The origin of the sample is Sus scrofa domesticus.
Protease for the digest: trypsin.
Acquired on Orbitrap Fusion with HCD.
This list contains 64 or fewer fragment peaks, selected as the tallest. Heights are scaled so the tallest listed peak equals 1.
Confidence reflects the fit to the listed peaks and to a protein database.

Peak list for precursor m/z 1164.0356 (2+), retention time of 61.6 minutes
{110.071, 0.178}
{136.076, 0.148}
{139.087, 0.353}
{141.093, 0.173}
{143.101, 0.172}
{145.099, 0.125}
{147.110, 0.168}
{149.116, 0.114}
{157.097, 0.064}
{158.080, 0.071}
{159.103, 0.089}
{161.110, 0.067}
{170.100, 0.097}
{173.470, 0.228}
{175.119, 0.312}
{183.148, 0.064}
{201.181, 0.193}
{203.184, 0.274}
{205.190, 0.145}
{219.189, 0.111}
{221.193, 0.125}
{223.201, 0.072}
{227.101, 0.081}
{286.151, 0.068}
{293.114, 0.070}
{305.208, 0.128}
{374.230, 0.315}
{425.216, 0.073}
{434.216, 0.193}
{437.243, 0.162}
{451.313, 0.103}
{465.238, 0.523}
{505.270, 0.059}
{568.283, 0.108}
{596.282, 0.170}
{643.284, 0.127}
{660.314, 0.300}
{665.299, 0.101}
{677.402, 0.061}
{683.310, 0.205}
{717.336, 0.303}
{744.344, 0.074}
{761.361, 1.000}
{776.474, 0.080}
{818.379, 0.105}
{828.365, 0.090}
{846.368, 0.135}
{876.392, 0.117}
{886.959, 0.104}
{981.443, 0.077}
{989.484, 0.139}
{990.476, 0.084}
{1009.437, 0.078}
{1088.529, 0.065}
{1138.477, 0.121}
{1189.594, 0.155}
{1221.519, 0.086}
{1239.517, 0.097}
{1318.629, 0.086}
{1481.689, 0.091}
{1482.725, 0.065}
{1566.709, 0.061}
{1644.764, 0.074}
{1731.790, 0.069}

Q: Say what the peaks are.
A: immonium Y at 136.076, y1 at 175.119, internal-PE at 227.101, y2-NH3 at 286.151, internal-YE at 293.114, y3 at 434.216, a1 at 437.243, b1 at 465.238, a2 at 568.283, b2 at 596.282, y5-NH3 at 643.284, y5 at 660.314, b3-H2O at 665.299, b3 at 683.310, y6-NH3 at 744.344, y6 at 761.361, a4 at 818.379, b4-H2O at 828.365, b4 at 846.368, y7 at 876.392, a5 at 981.443, y8 at 989.484, b5 at 1009.437, y9 at 1088.529, b6 at 1138.477, y10 at 1189.594, b7-H2O at 1221.519, b7 at 1239.517, y11 at 1318.629, y12 at 1481.689, b10 at 1566.709, y13 at 1644.764, y14 at 1731.790

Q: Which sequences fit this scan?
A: {"(+304.21)-C(+57.02)MSYYETVLDTPEMQR": "99%"}